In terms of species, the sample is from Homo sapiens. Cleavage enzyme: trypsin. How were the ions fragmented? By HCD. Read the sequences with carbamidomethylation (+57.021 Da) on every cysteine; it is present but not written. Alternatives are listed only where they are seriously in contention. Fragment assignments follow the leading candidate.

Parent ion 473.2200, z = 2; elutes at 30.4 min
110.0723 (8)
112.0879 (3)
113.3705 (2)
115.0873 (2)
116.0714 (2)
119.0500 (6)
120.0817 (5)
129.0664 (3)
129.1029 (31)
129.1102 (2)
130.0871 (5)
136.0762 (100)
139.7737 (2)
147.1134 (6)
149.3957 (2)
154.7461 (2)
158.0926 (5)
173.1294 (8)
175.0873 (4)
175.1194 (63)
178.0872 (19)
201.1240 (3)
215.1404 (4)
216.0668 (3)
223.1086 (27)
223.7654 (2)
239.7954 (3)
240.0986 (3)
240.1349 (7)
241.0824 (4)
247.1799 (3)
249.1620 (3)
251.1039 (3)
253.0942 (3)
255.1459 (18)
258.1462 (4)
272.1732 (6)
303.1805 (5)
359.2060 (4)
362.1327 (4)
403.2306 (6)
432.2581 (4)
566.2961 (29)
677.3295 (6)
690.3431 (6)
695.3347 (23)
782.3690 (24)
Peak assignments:
| m/z | ion |
|---|---|
| 175.1194 | y1 |
| 403.2306 | y3 |
| 566.2961 | y4 |
| 695.3347 | y5 |
| 782.3690 | y6 |
| 251.1039 | b2 |
| 158.0926 | y1-NH3 |
| 677.3295 | y5-H2O |
| 362.1327 | b3-H2O |
| 223.1086 | a2 |
| 112.0879 | imm. R-NH3 |
| 136.0762 | imm. Y |
Sequence: YSQ(deam)YLDR
Confidence in the match: 0.99
PTMs: deamidation on Q3
Precursor mass error: +1.6 ppm
Protein's organism: Homo sapiens
Measured neutral mass: 944.425 Da
Order not shown by the fragments: L5-D6